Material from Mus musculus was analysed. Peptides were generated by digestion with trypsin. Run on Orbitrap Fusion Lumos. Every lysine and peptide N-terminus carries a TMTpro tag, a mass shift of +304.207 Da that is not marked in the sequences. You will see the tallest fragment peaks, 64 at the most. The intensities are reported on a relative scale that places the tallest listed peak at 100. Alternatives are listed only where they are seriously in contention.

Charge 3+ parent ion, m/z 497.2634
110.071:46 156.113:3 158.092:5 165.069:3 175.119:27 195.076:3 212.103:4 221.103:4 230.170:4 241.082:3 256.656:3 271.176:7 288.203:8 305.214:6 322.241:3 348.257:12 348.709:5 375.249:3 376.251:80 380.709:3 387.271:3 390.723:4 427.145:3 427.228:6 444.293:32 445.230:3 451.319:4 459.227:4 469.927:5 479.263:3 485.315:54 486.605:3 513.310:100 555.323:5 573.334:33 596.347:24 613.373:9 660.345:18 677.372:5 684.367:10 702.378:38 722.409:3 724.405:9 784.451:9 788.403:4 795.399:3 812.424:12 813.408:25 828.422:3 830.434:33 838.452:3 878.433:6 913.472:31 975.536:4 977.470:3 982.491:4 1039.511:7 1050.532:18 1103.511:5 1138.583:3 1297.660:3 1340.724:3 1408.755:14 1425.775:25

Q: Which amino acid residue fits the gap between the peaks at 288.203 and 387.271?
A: Between the peaks lies a gap of 99.068, matching valine (V), for which the residue mass is 99.068.

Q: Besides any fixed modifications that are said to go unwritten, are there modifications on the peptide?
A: Yes, it bears oxidation on M3.

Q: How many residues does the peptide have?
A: 10 residues.

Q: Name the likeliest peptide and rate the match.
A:
- AHM[Oxidation]QEEGVIR [confident]

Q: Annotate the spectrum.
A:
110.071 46 immonium H
156.113 3 ?
158.092 5 y1-NH3
165.069 3 ?
175.119 27 y1
195.076 3 ?
212.103 4 ?
221.103 4 ?
230.170 4 ?
241.082 3 ?
256.656 3 ?
271.176 7 y2-NH3
288.203 8 y2
305.214 6 tag ion
322.241 3 ?
348.257 12 a1
348.709 5 ?
375.249 3 ?
376.251 80 b1
380.709 3 ?
387.271 3 y3
390.723 4 ?
427.145 3 ?
427.228 6 ?
444.293 32 y4
445.230 3 ?
451.319 4 ?
459.227 4 b5 2+
469.927 5 ?
479.263 3 ?
485.315 54 a2
486.605 3 ?
513.310 100 b2
555.323 5 y5-H2O
573.334 33 y5
596.347 24 b3-CH4SO
613.373 9 ?
660.345 18 b3
677.372 5 ?
684.367 10 y6-H2O
702.378 38 y6
722.409 3 ?
724.405 9 b4-CH4SO
784.451 9 ?
788.403 4 b4
795.399 3 ?
812.424 12 y7-H2O
813.408 25 y7-NH3
828.422 3 ?
830.434 33 y7
838.452 3 ?
878.433 6 ?
913.472 31 y8-CH4SO
975.536 4 ?
977.470 3 y8
982.491 4 b6-CH4SO
1039.511 7 b7-CH4SO
1050.532 18 y9-CH4SO
1103.511 5 b7
1138.583 3 b8-CH4SO
1297.660 3 b9-H2O
1340.724 3 ?
1408.755 14 ?
1425.775 25 ?

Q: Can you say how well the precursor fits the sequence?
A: By calculation the m/z is 497.2633, which means an error of +0.3 ppm.

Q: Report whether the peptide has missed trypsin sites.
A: None were missed.

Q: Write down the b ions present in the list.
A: b1, b2, b3, b4, b5 and b7.

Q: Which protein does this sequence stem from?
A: Phosphoenolpyruvate carboxykinase, cytosolic [GTP] (Pck1, Q9Z2V4), residues 58 to 67.